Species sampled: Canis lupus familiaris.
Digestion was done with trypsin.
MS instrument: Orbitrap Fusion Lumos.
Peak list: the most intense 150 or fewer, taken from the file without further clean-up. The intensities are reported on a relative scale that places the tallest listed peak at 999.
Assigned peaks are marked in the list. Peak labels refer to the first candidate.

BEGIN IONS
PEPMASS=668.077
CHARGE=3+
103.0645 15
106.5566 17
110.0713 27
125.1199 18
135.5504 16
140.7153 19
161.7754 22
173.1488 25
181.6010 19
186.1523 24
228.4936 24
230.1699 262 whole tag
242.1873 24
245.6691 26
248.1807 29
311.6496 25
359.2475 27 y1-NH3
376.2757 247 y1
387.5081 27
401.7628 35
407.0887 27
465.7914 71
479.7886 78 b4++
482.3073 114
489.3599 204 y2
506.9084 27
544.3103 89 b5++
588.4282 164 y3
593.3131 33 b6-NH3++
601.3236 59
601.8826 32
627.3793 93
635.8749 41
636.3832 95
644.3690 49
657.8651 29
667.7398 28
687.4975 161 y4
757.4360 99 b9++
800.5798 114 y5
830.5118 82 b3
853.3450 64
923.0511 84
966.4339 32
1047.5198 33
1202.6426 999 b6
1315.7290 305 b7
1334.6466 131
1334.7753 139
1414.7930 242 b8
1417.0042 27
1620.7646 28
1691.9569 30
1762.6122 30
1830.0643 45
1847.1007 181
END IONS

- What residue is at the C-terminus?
  The residue is lysine (K).

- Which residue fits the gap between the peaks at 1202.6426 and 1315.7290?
  A residue mass of 113.0841, that of leucine or isoleucine (L/I), matches the observed gap of 113.0864.

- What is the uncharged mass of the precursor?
  2001.209 Da, where the mass equals 3 times (m/z − 1.00728).

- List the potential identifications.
  1. (tmt)-NK(tmt)EQEDIVVLK(tmt) | secure, 99%